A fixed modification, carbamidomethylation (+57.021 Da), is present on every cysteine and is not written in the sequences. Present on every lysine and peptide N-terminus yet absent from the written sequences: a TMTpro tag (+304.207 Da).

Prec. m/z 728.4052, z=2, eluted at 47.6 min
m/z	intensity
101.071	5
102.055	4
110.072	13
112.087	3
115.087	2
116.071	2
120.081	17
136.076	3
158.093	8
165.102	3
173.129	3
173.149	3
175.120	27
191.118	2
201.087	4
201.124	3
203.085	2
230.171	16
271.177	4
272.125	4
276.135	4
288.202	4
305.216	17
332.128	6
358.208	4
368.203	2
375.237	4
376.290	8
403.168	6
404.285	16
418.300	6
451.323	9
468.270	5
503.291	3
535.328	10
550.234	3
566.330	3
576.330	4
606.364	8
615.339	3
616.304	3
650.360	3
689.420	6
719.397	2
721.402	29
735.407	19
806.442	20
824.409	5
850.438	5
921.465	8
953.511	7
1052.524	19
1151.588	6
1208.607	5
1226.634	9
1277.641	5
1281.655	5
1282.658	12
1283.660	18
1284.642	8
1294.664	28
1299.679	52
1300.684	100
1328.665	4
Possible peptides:
* VMAEAFQSLR - confident
Modifications: only the fixed ones
Formula: C58[13C]7H107N15[15N]2O18S
Share of listed intensity explained: 43%
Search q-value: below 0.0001
Organism: Mus musculus
Observed mass: 1454.796 Da
What each peak is: y1 at 175.120 | y2 at 288.202 | y3 at 375.237 | y4 at 503.291 | y5 at 650.360 | y6 at 721.402 | y7 at 850.438 | y9 at 1052.524 | b1 at 404.285 | b2 at 535.328 | b3 at 606.364 | b4 at 735.407 | b5 at 806.442 | b6 at 953.511 | y1-NH3 at 158.093 | y2-NH3 at 271.177 | y3-NH3 at 358.208 | b8-NH3 at 1151.588 | a1 at 376.290 | precursor-H2O++ at 719.397 | internal-AEA at 272.125 | internal-MAE at 332.128 | internal-MAEA at 403.168 | imm Q at 101.071 | imm E at 102.055 | imm R-NH3 at 112.087 | imm F at 120.081 | cleaved tag at 305.216

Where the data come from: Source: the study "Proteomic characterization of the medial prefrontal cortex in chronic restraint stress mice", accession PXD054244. The material is from Mus musculus. Sample details: material: medial prefrontal cortex. Proteolysis was carried out with trypsin. Spectra were acquired on Orbitrap Fusion Lumos.